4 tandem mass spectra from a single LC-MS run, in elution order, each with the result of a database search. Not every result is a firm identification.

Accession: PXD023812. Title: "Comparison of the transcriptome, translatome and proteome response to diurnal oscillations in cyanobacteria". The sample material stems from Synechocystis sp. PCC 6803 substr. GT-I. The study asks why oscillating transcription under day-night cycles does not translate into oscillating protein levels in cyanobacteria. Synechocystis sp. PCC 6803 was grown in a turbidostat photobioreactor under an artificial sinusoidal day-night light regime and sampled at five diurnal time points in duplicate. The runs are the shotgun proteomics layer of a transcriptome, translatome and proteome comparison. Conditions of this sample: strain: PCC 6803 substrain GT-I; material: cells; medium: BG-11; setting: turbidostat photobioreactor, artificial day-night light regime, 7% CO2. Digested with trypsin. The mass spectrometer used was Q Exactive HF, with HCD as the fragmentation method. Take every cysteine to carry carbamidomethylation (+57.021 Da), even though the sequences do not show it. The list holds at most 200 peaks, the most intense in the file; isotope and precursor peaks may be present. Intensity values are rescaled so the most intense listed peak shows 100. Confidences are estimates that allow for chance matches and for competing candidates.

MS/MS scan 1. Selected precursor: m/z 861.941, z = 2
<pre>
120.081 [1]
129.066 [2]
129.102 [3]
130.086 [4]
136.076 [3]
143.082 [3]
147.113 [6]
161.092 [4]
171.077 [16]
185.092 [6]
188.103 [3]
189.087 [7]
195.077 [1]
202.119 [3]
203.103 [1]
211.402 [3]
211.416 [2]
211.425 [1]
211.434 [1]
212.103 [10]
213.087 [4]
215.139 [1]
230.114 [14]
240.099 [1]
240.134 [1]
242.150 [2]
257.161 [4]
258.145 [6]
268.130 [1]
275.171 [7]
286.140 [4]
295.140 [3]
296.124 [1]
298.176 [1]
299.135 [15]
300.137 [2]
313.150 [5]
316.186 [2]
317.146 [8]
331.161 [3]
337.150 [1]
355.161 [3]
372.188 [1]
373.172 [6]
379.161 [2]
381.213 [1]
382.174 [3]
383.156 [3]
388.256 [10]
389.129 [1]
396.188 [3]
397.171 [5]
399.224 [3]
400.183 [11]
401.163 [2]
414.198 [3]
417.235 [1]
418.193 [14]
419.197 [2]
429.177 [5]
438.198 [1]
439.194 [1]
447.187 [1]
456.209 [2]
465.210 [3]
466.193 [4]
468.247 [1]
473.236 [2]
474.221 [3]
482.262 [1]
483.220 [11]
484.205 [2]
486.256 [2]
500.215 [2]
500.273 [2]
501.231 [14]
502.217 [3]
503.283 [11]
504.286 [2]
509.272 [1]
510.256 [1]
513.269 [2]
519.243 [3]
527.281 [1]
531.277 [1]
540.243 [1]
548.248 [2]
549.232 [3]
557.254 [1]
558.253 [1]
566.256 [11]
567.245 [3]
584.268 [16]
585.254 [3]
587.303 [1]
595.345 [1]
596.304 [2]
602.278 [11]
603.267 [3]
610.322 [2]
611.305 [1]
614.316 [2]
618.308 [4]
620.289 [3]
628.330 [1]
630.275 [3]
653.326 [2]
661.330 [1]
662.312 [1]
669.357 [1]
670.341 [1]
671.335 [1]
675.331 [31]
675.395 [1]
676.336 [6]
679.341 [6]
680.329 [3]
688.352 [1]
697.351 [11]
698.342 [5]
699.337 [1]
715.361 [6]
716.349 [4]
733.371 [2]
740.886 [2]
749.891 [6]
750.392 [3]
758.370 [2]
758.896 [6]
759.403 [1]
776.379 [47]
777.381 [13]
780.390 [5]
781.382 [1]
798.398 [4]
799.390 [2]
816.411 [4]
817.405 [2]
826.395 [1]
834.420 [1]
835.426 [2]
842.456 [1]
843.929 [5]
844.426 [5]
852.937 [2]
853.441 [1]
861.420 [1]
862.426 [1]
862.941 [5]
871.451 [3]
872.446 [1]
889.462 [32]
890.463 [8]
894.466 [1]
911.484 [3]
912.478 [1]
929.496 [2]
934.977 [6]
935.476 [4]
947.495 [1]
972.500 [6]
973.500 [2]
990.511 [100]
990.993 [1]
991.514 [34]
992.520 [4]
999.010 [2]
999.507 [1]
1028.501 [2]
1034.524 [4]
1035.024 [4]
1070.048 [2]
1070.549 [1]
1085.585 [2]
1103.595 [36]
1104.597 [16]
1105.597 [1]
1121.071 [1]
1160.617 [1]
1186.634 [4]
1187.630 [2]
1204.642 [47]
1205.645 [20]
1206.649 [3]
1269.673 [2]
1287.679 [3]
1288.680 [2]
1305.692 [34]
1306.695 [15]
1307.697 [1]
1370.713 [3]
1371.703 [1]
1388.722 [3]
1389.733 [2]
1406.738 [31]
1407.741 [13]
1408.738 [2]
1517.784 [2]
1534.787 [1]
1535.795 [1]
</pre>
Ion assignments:
129.10 y1-H2O
130.09 y1-NH3
147.11 y1
161.09 a2
171.08 b2-H2O
185.09 int(TT-H2O)
189.09 b2
202.12 int(TQ-CO)
203.10 int(TT)
212.10 int(TQ-H2O)
215.14 int(TI)
230.11 int(TQ)
242.15 int(LQ)
257.16 y2-H2O
258.15 y2-NH3
275.17 y2
298.18 int(TTI-H2O)
299.14 b3-H2O
300.14 b3-H2O isotope
313.15 int(TQT-H2O)
316.19 int(TTI)
317.15 b3
331.16 int(TQT)
388.26 y3
389.13 int(TGDD)
400.18 b4-H2O
401.16 b4-NH3
417.24 int(TTTI)
418.19 b4
419.20 b4 isotope
486.26 y4-NH3
501.23 b5-H2O
502.22 b5-NH3
503.28 y4
504.29 y4 isotope
519.24 b5
602.28 b6-H2O
603.27 b6-NH3
618.31 y5
620.29 b6
675.33 y6
676.34 y6 isotope
715.36 b7-H2O
716.35 b7-NH3
733.37 b7
758.37 y7-H2O
758.90 y14-H2O^2
759.40 y14-H2O^2 isotope
776.38 y7
777.38 y7 isotope
816.41 b8-H2O
834.42 b8
852.94 prec-H2O^2
853.44 prec-H2O^2 isotope
871.45 y8-H2O
889.46 y8
890.46 y8 isotope
929.50 b9-H2O
972.50 y9-H2O
973.50 y9-H2O isotope
990.51 y9
991.51 y9 isotope
992.52 y9 2nd isotope
1085.59 y10-H2O
1103.60 y10
1104.60 y10 isotope
1105.60 y10 2nd isotope
1186.63 y11-H2O
1187.63 y11-H2O isotope
1204.64 y11
1205.65 y11 isotope
1206.65 y11 2nd isotope
1287.68 y12-H2O
1288.68 y12-H2O isotope
1305.69 y12
1306.70 y12 isotope
1307.70 y12 2nd isotope
1388.72 y13-H2O
1389.73 y13-H2O isotope
1406.74 y13
1407.74 y13 isotope
1408.74 y13 2nd isotope
1534.79 y14
1535.80 y14 isotope
Peptide: STQTTTITLTGDDLQK
ID confidence: 0.99
Cleavages seen: 14 of 15
Precursor neutral mass: 1721.867 Da
Order taken from the database: S1-T2

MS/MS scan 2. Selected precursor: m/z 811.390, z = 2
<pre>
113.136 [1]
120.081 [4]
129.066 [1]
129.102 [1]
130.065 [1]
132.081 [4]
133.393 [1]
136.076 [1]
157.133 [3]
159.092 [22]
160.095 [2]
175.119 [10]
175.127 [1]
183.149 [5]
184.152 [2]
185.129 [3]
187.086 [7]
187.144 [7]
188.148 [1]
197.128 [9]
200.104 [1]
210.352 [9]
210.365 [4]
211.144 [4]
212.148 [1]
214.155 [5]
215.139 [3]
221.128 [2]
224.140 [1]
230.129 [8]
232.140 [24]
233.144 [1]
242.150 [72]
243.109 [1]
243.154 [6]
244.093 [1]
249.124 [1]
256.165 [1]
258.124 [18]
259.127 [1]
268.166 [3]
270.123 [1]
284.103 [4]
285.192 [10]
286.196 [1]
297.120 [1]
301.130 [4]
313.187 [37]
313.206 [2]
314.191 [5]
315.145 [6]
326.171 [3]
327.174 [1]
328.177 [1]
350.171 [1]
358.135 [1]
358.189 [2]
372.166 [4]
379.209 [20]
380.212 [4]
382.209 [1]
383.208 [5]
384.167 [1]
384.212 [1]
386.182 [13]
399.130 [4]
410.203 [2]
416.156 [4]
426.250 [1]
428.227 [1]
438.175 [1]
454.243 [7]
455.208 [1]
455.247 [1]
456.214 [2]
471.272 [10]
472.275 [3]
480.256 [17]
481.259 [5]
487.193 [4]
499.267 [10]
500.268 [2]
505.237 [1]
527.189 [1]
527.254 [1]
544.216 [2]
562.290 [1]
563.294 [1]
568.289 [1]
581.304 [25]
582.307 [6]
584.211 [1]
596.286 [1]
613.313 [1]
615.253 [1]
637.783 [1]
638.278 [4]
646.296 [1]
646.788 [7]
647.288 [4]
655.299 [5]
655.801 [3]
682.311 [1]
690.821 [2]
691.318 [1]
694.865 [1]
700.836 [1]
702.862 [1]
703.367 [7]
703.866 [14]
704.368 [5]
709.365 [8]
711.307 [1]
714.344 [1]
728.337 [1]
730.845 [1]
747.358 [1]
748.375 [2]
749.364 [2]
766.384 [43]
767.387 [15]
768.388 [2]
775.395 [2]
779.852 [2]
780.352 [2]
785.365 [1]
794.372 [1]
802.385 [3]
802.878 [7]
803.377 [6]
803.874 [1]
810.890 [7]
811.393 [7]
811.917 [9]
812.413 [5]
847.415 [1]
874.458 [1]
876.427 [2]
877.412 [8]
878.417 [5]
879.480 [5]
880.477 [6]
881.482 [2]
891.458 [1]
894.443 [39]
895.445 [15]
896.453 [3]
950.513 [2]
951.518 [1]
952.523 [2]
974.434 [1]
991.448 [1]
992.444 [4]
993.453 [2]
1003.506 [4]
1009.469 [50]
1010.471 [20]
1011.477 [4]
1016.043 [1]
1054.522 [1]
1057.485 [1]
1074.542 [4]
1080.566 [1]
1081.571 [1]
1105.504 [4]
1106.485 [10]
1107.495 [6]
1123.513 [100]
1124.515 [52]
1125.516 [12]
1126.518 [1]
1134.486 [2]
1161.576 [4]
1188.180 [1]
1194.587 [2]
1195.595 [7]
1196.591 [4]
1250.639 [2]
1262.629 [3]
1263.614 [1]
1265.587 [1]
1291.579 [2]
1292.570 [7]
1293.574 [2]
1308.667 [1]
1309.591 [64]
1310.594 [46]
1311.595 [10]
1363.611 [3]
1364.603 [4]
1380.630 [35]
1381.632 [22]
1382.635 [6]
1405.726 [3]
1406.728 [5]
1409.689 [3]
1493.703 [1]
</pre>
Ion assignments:
120.08 F immonium
129.07 b2
157.13 int(AI-CO)
159.09 W immonium
160.10 W immonium isotope
175.12 y1
185.13 int(AI)
214.16 a3
221.13 int(TF-CO)
224.14 b3-H2O
230.13 int(AW-CO)
232.14 y2
233.14 y2 isotope
242.15 b3
243.15 b3 isotope
244.09 int(DQ)
249.12 int(TF)
256.17 int(AIA)
258.12 int(AW)
259.13 int(AW) isotope
285.19 a4
286.20 a4 isotope
301.13 int(WN)
313.19 b4
314.19 b4 isotope
350.17 int(TTF)
358.14 int(NDQ)
372.17 int(AWN)
379.21 y3
380.21 y3 isotope
416.16 int(WND)
471.27 a5
472.28 a5 isotope
480.26 y4
481.26 y4 isotope
487.19 int(AWND)
499.27 b5
500.27 b5 isotope
505.24 y9^2
544.22 int(WNDQ)
581.30 y5
582.31 y5 isotope
596.29 b6-NH3
613.31 b6
646.30 y11-H2O^2
646.79 y11-NH3^2
647.29 y11-NH3^2 isotope
655.30 y11^2
655.80 y11^2 isotope
682.31 y12-NH3^2
690.82 y12^2
691.32 y12^2 isotope
709.37 y6
711.31 b7-NH3
728.34 b7
747.36 y13^2
748.38 y7-H2O
749.36 y7-NH3
766.38 y7
767.39 y7 isotope
768.39 y7 2nd isotope
802.39 prec-H2O^2
802.88 prec-NH3^2
803.38 prec-NH3^2 isotope
803.87 prec-NH3^2 2nd isotope
811.39 prec^2
876.43 y8-H2O
877.41 y8-NH3
878.42 y8-NH3 isotope
894.44 y8
895.45 y8 isotope
896.45 y8 2nd isotope
992.44 y9-NH3
993.45 y9-NH3 isotope
1009.47 y9
1010.47 y9 isotope
1011.48 y9 2nd isotope
1105.50 y10-H2O
1106.49 y10-NH3
1107.50 y10-NH3 isotope
1123.51 y10
1124.52 y10 isotope
1125.52 y10 2nd isotope
1126.52 y10 3rd isotope
1291.58 y11-H2O
1292.57 y11-NH3
1293.57 y11-NH3 isotope
1309.59 y11
1310.59 y11 isotope
1311.60 y11 2nd isotope
1363.61 y12-NH3
1364.60 y12-NH3 isotope
1380.63 y12
1381.63 y12 isotope
1382.64 y12 2nd isotope
1493.70 y13
Peptide: GAIAWNDQGQTTFGR
ID confidence: 0.99
Cleavages seen: 13 of 14
Precursor neutral mass: 1620.765 Da
Order taken from the database: G1-A2

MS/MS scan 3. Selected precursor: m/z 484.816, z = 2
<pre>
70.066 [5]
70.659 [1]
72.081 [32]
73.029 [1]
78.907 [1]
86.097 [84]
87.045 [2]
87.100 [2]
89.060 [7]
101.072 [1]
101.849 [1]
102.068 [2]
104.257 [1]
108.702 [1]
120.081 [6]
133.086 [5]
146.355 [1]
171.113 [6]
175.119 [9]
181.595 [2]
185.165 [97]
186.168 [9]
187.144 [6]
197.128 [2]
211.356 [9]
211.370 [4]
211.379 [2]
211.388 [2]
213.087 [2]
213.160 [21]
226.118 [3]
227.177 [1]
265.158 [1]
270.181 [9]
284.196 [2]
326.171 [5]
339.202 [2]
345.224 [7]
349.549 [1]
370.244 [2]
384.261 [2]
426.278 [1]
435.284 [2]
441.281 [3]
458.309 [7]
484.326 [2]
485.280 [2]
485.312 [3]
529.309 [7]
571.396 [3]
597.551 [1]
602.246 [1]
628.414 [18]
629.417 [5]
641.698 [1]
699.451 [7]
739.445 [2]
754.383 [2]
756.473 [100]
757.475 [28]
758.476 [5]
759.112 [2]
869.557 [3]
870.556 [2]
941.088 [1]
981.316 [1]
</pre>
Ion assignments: none made
Peptide: no reliable match
Precursor neutral mass: 967.617 Da

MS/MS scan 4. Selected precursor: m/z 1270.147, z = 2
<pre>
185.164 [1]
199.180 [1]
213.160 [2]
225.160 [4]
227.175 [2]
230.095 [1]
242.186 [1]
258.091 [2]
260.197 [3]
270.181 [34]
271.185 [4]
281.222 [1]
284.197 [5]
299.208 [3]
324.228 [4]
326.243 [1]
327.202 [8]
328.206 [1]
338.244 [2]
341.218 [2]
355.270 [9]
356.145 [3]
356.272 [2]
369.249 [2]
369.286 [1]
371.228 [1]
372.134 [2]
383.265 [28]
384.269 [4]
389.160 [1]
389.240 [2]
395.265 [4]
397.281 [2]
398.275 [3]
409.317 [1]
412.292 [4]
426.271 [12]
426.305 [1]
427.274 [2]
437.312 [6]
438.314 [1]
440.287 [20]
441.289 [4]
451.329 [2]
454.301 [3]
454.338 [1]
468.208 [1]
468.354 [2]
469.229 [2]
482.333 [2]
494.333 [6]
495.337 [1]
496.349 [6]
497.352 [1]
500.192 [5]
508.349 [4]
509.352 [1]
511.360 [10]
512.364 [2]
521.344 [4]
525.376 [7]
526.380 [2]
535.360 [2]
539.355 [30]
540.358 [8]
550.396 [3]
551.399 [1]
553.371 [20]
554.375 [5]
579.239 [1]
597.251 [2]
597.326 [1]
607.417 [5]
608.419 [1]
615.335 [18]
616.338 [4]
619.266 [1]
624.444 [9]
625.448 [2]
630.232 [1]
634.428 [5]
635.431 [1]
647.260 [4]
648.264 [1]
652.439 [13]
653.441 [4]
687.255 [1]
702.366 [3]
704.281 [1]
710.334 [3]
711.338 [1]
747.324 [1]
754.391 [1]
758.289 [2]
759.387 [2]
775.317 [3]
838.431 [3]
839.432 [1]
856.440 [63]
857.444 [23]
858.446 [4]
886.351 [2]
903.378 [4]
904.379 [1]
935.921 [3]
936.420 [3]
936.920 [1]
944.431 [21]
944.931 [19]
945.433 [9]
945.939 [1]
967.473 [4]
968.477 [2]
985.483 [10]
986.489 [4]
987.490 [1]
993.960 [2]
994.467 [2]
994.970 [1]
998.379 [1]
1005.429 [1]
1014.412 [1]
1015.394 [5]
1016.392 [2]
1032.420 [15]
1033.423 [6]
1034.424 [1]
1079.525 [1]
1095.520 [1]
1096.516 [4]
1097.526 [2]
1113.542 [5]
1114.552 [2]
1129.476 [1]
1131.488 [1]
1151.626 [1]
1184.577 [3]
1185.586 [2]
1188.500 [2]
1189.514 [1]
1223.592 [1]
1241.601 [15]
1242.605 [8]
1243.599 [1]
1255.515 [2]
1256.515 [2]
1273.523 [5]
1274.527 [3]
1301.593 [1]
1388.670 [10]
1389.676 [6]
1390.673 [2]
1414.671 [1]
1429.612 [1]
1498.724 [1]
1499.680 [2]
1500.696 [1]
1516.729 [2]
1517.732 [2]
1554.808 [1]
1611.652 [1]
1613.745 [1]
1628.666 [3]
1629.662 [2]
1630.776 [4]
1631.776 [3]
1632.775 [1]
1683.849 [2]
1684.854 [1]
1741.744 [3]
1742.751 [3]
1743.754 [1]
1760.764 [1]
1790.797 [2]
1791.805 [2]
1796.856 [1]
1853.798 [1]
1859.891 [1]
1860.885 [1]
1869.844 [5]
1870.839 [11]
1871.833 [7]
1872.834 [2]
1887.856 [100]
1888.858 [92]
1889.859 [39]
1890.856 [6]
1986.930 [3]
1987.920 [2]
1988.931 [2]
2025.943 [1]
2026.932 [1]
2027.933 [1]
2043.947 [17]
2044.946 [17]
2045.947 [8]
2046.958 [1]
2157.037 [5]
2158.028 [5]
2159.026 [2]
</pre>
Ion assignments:
185.16 int(LV-CO)
199.18 int(II-CO)
213.16 int(LV)
227.18 int(II)
230.10 int(PC-CO)
242.19 a3
258.09 int(PC)
260.20 y2
270.18 b3
271.19 b3 isotope
284.20 int(IIG)
326.24 int(LVI)
355.27 a4
356.15 int(PEE)
356.27 a4 isotope
371.23 y3-H2O
372.13 int(PCN)
383.27 b4
384.27 b4 isotope
389.24 y3
468.21 int(PGSPE)
468.35 a5
469.23 int(PEEI)
496.35 b5
497.35 b5 isotope
500.19 int(PCNQ)
525.38 a6
526.38 a6 isotope
535.36 b6-H2O
553.37 b6
554.38 b6 isotope
597.25 int(PGSPEE)
597.33 y5-H2O
615.34 y5
616.34 y5 isotope
624.44 a7
625.45 a7 isotope
634.43 b7-H2O
635.43 b7-H2O isotope
647.26 int(PCNQF)
648.26 int(PCNQF) isotope
652.44 b7
653.44 b7 isotope
702.37 y6
704.28 int(PCNQFG)
759.39 y7
838.43 y8-H2O
839.43 y8-H2O isotope
856.44 y8
857.44 y8 isotope
858.45 y8 2nd isotope
935.92 y17-NH3^2
936.42 y17-NH3^2 isotope
936.92 y17-NH3^2 2nd isotope
944.43 y17^2
944.93 y17^2 isotope
945.43 y17^2 2nd isotope
945.94 y17^2 3rd isotope
967.47 y9-H2O
968.48 y9-H2O isotope
985.48 y9
986.49 y9 isotope
987.49 y9 2nd isotope
993.96 y18^2
994.47 y18^2 isotope
994.97 y18^2 2nd isotope
1096.52 y10-NH3
1097.53 y10-NH3 isotope
1113.54 y10
1114.55 y10 isotope
1151.63 b11
1184.58 y11
1185.59 y11 isotope
1223.59 y12-H2O
1241.60 y12
1242.61 y12 isotope
1243.60 y12 2nd isotope
1388.67 y13
1389.68 y13 isotope
1390.67 y13 2nd isotope
1498.72 y14-H2O
1516.73 y14
1517.73 y14 isotope
1554.81 b15
1613.75 y15-NH3
1630.78 y15
1631.78 y15 isotope
1632.78 y15 2nd isotope
1683.85 b16
1684.85 b16 isotope
1790.80 y16
1791.81 y16 isotope
1869.84 y17-H2O
1870.84 y17-NH3
1871.83 y17-NH3 isotope
1872.83 y17-NH3 2nd isotope
1887.86 y17
1888.86 y17 isotope
1889.86 y17 2nd isotope
1890.86 y17 3rd isotope
1986.93 y18
1987.92 y18 isotope
1988.93 y18 2nd isotope
2025.94 y19-H2O
2026.93 y19-NH3
2027.93 y19-NH3 isotope
2043.95 y19
2044.95 y19 isotope
2045.95 y19 2nd isotope
2046.96 y19 3rd isotope
2157.04 y20
2158.03 y20 isotope
2159.03 y20 2nd isotope
Peptide: GLVIIGVPCNQFGAQEPGSPEEIK
ID confidence: 0.99
Cleavages seen: 19 of 23
Precursor neutral mass: 2538.279 Da
Order taken from the database: G1-V3, P20-E21, I23-K24